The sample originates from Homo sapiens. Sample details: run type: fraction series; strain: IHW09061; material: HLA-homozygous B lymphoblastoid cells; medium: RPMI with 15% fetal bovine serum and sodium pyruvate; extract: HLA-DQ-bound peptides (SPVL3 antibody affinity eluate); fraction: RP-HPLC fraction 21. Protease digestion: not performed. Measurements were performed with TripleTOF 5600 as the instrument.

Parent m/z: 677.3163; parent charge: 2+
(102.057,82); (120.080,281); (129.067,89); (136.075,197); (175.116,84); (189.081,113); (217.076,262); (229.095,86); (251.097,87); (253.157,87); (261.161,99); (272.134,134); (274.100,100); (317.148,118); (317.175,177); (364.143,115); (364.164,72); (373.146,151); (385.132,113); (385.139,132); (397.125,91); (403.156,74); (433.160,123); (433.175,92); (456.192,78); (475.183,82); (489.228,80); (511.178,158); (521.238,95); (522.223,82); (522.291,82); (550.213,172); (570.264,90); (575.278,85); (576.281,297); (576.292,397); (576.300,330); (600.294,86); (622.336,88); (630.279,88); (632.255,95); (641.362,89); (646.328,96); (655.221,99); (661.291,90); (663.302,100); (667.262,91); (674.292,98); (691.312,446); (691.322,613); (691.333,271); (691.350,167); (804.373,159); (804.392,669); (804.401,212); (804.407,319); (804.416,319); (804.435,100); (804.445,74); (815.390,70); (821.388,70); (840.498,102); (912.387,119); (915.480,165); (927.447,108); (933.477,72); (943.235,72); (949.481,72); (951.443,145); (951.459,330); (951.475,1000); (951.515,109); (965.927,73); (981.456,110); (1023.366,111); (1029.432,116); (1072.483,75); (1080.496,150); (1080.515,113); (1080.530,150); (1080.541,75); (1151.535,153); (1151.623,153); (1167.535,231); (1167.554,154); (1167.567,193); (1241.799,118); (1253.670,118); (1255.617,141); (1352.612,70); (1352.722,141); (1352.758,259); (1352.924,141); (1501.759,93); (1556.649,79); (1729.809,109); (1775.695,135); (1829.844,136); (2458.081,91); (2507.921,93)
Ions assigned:
y1 +R: 175.116
y4 +TWN: 576.292
y5 +D: 691.312
y6 +L: 804.401
y7 +F: 951.475
y8 +E: 1080.515
y9 +S: 1167.535
b3 +GES: 274.100
b4 +E: 403.156
b5 +F: 550.213
b6 +L: 663.302
y2-NH3: 272.134
y5-NH3: 674.292
y7-H2O: 933.477
y9-H2O²⁺: 575.278
b4-H2O: 385.132
a5: 522.223
immonium E: 102.057
immonium F: 120.080
ID: GESEFLDTWNR
Match probability: 99%
Mods: none
Calculated monoisotopic mass: 1352.5997 Da
Precursor error: +13.5 ppm
Share of listed intensity explained: 25%
Cleavages seen: 7 of 10
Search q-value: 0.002
Protein's organism: Homo sapiens
Stretches of unproven order: G1-E2, T8-N10